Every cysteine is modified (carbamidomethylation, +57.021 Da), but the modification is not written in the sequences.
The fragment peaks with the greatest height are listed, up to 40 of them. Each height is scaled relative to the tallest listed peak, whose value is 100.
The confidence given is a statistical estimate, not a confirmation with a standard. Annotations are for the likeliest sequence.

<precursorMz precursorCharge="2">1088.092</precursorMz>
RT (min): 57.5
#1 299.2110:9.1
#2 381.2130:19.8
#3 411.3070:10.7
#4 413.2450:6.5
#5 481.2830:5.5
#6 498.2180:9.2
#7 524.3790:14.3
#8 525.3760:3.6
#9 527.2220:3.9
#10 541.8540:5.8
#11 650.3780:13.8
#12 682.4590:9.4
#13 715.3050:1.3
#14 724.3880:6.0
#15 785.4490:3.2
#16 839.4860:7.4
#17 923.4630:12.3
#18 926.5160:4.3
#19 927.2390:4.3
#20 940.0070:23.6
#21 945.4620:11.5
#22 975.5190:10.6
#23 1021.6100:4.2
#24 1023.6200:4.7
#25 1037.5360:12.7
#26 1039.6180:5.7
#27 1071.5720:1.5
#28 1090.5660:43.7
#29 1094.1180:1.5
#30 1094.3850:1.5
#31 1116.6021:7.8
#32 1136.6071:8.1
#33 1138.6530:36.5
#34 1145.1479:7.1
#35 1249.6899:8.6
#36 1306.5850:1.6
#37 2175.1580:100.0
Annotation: 381.2130 -> y3 | 524.3790 -> b5 | 650.3780 -> y6 | 724.3880 -> y14-H2O++ | 839.4860 -> b8 | 926.5160 -> b9 | 1021.6100 -> b10-H2O | 1037.5360 -> y10 | 1039.6180 -> b10 | 1136.6071 -> y11 | 1138.6530 -> b11 | 1249.6899 -> y12
Matches:
* LIAILEGESLVNDASGLVAYK (90%)
Molecular formula: C98H163N23O32
Bond coverage: 7 of 20
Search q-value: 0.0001
Organism: Flavobacterium johnsoniae
Observed mass: 2174.169 Da
Order taken from the database: L1-L5, E6-E8, N12-S15, G16-V18, A19-K21

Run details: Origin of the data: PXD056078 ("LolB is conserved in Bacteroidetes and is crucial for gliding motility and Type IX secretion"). Taxon: Flavobacterium johnsoniae. The proteins had been digested by trypsin. MS instrument: timsTOF Pro.